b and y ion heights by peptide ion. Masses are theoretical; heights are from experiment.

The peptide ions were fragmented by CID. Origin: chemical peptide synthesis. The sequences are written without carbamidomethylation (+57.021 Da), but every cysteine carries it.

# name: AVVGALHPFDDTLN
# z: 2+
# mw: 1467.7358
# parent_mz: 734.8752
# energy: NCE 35
mz & Height (%) & Ion \\
246.1448 & 3 & y2 \\
270.1812 & 3 & b3 \\
398.2398 & 3 & b5 \\
504.2691 & 1 & b10^2 \\
511.3239 & 12 & b6 \\
561.7825 & 8 & b11^2 \\
577.2464 & 8 & y5 \\
612.3064 & 59 & b12^2 \\
648.3828 & 23 & b7 \\
649.8224 & 22 & y12^2 \\
668.8484 & 100 & b13^2 \\
699.3566 & 6 & y13^2 \\
724.3148 & 2 & y6 \\
821.3676 & 12 & y7 \\
892.5040 & 11 & b9 \\
958.4265 & 7 & y8 \\
1007.5309 & 6 & b10 \\
1071.5105 & 1 & y9 \\
1122.5579 & 3 & b11 \\
1199.5691 & 8 & y11 \\
1223.6055 & 20 & b12 \\
1298.6376 & 1 & y12 \\
1336.6896 & 5 & b13 \\

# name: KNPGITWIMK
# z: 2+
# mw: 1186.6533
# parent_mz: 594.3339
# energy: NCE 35
mz & Height (%) & Ion \\
243.1452 & 8 & b2 \\
278.1533 & 3 & y2 \\
306.1792 & 1 & b6^2 \\
340.1979 & 1 & b3 \\
391.2374 & 2 & y3 \\
396.2278 & 1 & y6^2 \\
397.2194 & 1 & b4 \\
399.2189 & 1 & b7^2 \\
455.7609 & 1 & b8^2 \\
473.2650 & 12 & y8^2 \\
510.3035 & 2 & b5 \\
521.2811 & 9 & b9^2 \\
530.2864 & 20 & y9^2 \\
577.3167 & 5 & y4 \\
611.3511 & 1 & b6 \\
678.3643 & 10 & y5 \\
791.4484 & 3 & y6 \\
797.4304 & 2 & b7 \\
848.4698 & 6 & y7 \\
910.5145 & 6 & b8 \\
945.5226 & 100 & y8 \\
1041.5551 & 6 & b9 \\
1059.5656 & 41 & y9 \\

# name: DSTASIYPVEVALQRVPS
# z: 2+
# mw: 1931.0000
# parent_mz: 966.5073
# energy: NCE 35
mz & Height (%) & Ion \\
302.1711 & 1 & y3 \\
304.1139 & 1 & b3 \\
375.1510 & 2 & b4 \\
458.2722 & 9 & y4 \\
462.1831 & 3 & b5 \\
499.7851 & 1 & y9^2 \\
549.3193 & 1 & y10^2 \\
575.2672 & 8 & b6 \\
586.3307 & 9 & y5 \\
679.3774 & 3 & y12^2 \\
699.4148 & 11 & y6 \\
735.9194 & 1 & y13^2 \\
738.3304 & 17 & b7 \\
770.4519 & 14 & y7 \\
779.4354 & 2 & y14^2 \\
814.9540 & 1 & y15^2 \\
815.9254 & 28 & b15^2 \\
835.3832 & 4 & b8 \\
865.4596 & 100 & b16^2 \\
865.4778 & 100 & y16^2 \\
869.5203 & 8 & y8 \\
908.9938 & 2 & y17^2 \\
913.9860 & 16 & b17^2 \\
934.4517 & 8 & b9 \\
998.5629 & 5 & y9 \\
1063.4943 & 3 & b10 \\
1097.6313 & 1 & y10 \\
1162.5626 & 7 & b11 \\
1194.6841 & 62 & y11 \\
1233.5997 & 6 & b12 \\
1346.6838 & 5 & b13 \\
1357.7474 & 47 & y12 \\
1470.8315 & 4 & y13 \\
1474.7424 & 6 & b14 \\
1557.8635 & 5 & y14 \\
1628.9006 & 1 & y15 \\
1630.8435 & 6 & b15 \\
1729.9119 & 39 & b16 \\
1729.9484 & 39 & y16 \\
1816.9803 & 1 & y17 \\

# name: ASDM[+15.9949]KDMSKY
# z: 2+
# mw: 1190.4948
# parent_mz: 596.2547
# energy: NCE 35
mz & Height (%) & Ion \\
182.0812 & 9 & y1 \\
274.1034 & 11 & b3 \\
310.1761 & 16 & y2 \\
322.1414 & 1 & y5^2 \\
397.2082 & 20 & y3 \\
398.1542 & 6 & b7^2 \\
421.1388 & 7 & b4 \\
441.6702 & 3 & b8^2 \\
459.7066 & 86 & y7^2 \\
505.7177 & 100 & b9^2 \\
517.2201 & 45 & y8^2 \\
528.2487 & 43 & y4 \\
549.2337 & 14 & b5 \\
560.7361 & 25 & y9^2 \\
643.2756 & 22 & y5 \\
664.2607 & 35 & b6 \\
771.3705 & 11 & y6 \\
795.3011 & 39 & b7 \\
882.3332 & 66 & b8 \\
918.4059 & 11 & y7 \\
1010.4282 & 11 & b9 \\
1033.4329 & 7 & y8 \\
1120.4650 & 1 & y9 \\